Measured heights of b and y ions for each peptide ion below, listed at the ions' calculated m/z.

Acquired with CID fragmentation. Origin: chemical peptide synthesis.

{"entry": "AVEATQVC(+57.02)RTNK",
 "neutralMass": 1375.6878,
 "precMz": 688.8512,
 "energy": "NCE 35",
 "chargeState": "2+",
 "msms": [[261.156,6.7,"y2"],[300.155,16.7,"b3"],[362.203,7.1,"y3"],[371.193,8.6,"b4"],[389.205,0.6,"y6(2+)"],[453.235,4.8,"y7(2+)"],[472.240,11.9,"b5"],[503.759,18.5,"y8(2+)"],[508.253,3.4,"b9(2+)"],[518.305,26.1,"y4"],[539.277,72.7,"y9(2+)"],[558.777,2.7,"b10(2+)"],[600.299,10.4,"b6"],[603.798,100.0,"y10(2+)"],[615.798,2.7,"b11(2+)"],[653.333,16.3,"y11(2+)"],[678.335,57.6,"y5"],[699.367,6.7,"b7"],[777.404,67.0,"y6"],[859.398,6.0,"b8"],[905.462,48.6,"y7"],[1006.510,45.7,"y8"],[1015.499,19.1,"b9"],[1077.547,22.7,"y9"],[1116.547,20.3,"b10"],[1206.590,15.1,"y10"],[1230.590,26.0,"b11"]]}

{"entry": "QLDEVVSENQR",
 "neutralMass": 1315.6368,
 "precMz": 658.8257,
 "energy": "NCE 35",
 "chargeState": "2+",
 "msms": [[242.150,2.9,"b2"],[303.178,2.5,"y2"],[317.151,0.2,"y5(2+)"],[357.177,3.1,"b3"],[366.685,0.1,"y6(2+)"],[416.220,0.7,"y7(2+)"],[417.220,16.9,"y3"],[480.741,0.3,"y8(2+)"],[486.219,4.3,"b4"],[538.254,2.0,"y9(2+)"],[546.263,15.2,"y4"],[585.288,15.3,"b5"],[594.796,3.7,"y10(2+)"],[633.295,100.0,"y5"],[684.356,11.8,"b6"],[732.363,68.9,"y6"],[771.388,4.0,"b7"],[831.432,16.1,"y7"],[900.431,4.6,"b8"],[960.474,6.3,"y8"],[1014.474,1.3,"b9"],[1075.501,16.7,"y9"],[1142.532,1.6,"b10"],[1188.585,0.9,"y10"]]}

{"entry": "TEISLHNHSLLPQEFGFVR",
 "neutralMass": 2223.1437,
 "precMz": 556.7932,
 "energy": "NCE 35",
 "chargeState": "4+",
 "msms": [[175.119,1.1,"y1"],[211.132,0.9,"y3(2+)"],[231.098,2.1,"b2"],[239.642,0.6,"y4(2+)"],[274.187,5.8,"y2"],[311.491,0.4,"b8(3+)"],[313.176,22.7,"y5(2+)"],[340.502,0.5,"b9(3+)"],[341.182,0.7,"b6(2+)"],[344.182,0.3,"b3"],[377.698,2.1,"y6(2+)"],[378.196,0.5,"b10(3+)"],[398.203,0.4,"b7(2+)"],[415.891,1.3,"b11(3+)"],[421.256,10.4,"y3"],[431.214,0.3,"b4"],[448.242,1.9,"b12(3+)"],[477.258,1.5,"y12(3+)"],[478.277,65.8,"y4"],[490.253,5.1,"y8(2+)"],[510.249,1.8,"b9(2+)"],[515.272,2.3,"y13(3+)"],[544.298,2.8,"b5"],[546.795,0.7,"y9(2+)"],[566.791,3.0,"b10(2+)"],[598.653,1.0,"y15(3+)"],[601.972,10.3,"b16(3+)"],[623.333,25.9,"b11(2+)"],[625.346,30.5,"y5"],[627.664,3.6,"y16(3+)"],[650.995,1.7,"b17(3+)"],[665.358,3.8,"y17(3+)"],[671.859,7.2,"b12(2+)"],[681.357,2.8,"b6"],[708.373,1.1,"y18(3+)"],[715.383,1.1,"y12(2+)"],[735.889,36.4,"b13(2+)"],[754.388,16.4,"y6"],[772.404,0.7,"y13(2+)"],[795.400,0.2,"b7"],[800.410,100.0,"b14(2+)"],[840.934,0.3,"y14(2+)"],[873.944,0.8,"b15(2+)"],[882.447,0.4,"y7"],[897.476,0.1,"y15(2+)"],[902.455,3.5,"b16(2+)"],[932.458,0.2,"b8"],[975.989,0.3,"b17(2+)"],[979.500,0.2,"y8"],[997.534,0.1,"y17(2+)"],[1019.490,0.1,"b9"],[1025.523,0.1,"b18(2+)"],[1062.055,0.1,"y18(2+)"],[1132.575,0.2,"b10"],[1245.659,1.2,"b11"]]}

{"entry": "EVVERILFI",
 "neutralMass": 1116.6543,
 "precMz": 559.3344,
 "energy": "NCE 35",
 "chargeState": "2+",
 "msms": [[229.118,6.7,"b2"],[279.170,100.0,"y2"],[307.169,0.1,"b5(2+)"],[328.187,3.5,"b3"],[363.711,0.8,"b6(2+)"],[392.254,11.4,"y3"],[420.253,2.6,"b7(2+)"],[445.279,8.8,"y7(2+)"],[457.229,2.7,"b4"],[493.787,73.6,"b8(2+)"],[505.338,4.3,"y4"],[613.330,2.9,"b5"],[661.440,6.3,"y5"],[726.414,10.1,"b6"],[790.482,10.7,"y6"],[839.499,83.4,"b7"],[889.551,16.4,"y7"],[986.567,14.1,"b8"],[988.619,0.6,"y8"]]}

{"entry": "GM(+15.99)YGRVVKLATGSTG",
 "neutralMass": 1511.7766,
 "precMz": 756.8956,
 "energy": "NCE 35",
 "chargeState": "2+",
 "msms": [[264.119,1.1,"y3"],[321.140,1.3,"y4"],[368.127,6.8,"b3"],[390.197,2.2,"b7(2+)"],[417.240,0.5,"y9(2+)"],[422.188,23.9,"y5"],[425.149,2.0,"b4"],[454.245,3.4,"b8(2+)"],[493.225,28.3,"y6"],[546.305,7.9,"b10(2+)"],[573.336,7.8,"y12(2+)"],[581.250,14.0,"b5"],[596.829,11.9,"b11(2+)"],[606.309,24.9,"y7"],[625.340,22.3,"b12(2+)"],[654.867,20.4,"y13(2+)"],[668.856,17.4,"b13(2+)"],[680.318,25.4,"b6"],[719.380,41.7,"b14(2+)"],[728.385,14.9,"y14(2+)"],[734.404,55.6,"y8"],[779.387,100.0,"b7"],[833.473,9.7,"y9"],[907.482,53.3,"b8"],[932.541,5.4,"y10"],[1020.566,83.3,"b9"],[1088.642,1.4,"y11"],[1091.603,73.3,"b10"],[1145.664,3.5,"y12"],[1192.651,6.3,"b11"],[1249.672,3.6,"b12"],[1308.727,2.8,"y13"],[1336.704,0.4,"b13"]]}

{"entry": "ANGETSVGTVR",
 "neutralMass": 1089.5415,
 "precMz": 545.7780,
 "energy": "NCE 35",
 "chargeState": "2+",
 "msms": [[175.119,8.3,"y1"],[186.087,11.5,"b2"],[243.109,4.5,"b3"],[266.166,1.4,"y5(2+)"],[274.187,10.1,"y2"],[360.206,1.6,"y7(2+)"],[372.151,18.6,"b4"],[375.235,22.2,"y3"],[424.727,2.3,"y8(2+)"],[432.257,100.0,"y4"],[453.238,13.1,"y9(2+)"],[473.199,15.1,"b5"],[510.259,22.4,"y10(2+)"],[531.325,35.1,"y5"],[560.231,4.9,"b6"],[618.357,42.8,"y6"],[659.299,16.9,"b7"],[716.321,5.9,"b8"],[719.405,83.9,"y7"],[817.369,3.6,"b9"],[848.447,12.9,"y8"],[905.469,55.4,"y9"],[916.437,5.4,"b10"],[1019.512,0.3,"y10"]]}

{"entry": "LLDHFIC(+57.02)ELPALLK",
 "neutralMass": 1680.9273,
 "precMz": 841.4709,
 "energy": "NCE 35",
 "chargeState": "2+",
 "msms": [[260.197,3.9,"y2"],[342.202,1.1,"b3"],[373.281,5.9,"y3"],[392.252,0.8,"y7(2+)"],[444.318,4.0,"y4"],[450.226,0.5,"b7(2+)"],[472.268,0.7,"y8(2+)"],[479.261,14.0,"b4"],[514.747,2.1,"b8(2+)"],[541.371,57.0,"y5"],[571.289,10.3,"b9(2+)"],[602.344,2.4,"y10(2+)"],[619.816,6.8,"b10(2+)"],[626.330,51.6,"b5"],[654.455,27.7,"y6"],[655.334,23.6,"b11(2+)"],[670.873,65.2,"y11(2+)"],[711.876,16.5,"b12(2+)"],[728.387,32.7,"y12(2+)"],[739.414,45.5,"b6"],[768.418,4.3,"b13(2+)"],[783.497,19.7,"y7"],[784.929,14.3,"y13(2+)"],[899.444,10.6,"b7"],[943.528,78.1,"y8"],[1028.487,34.3,"b8"],[1056.612,100.0,"y9"],[1141.571,78.5,"b9"],[1203.681,64.8,"y10"],[1238.624,3.4,"b10"],[1309.661,18.6,"b11"],[1340.740,4.3,"y11"],[1422.745,26.0,"b12"],[1455.766,5.6,"y12"],[1535.829,16.7,"b13"]]}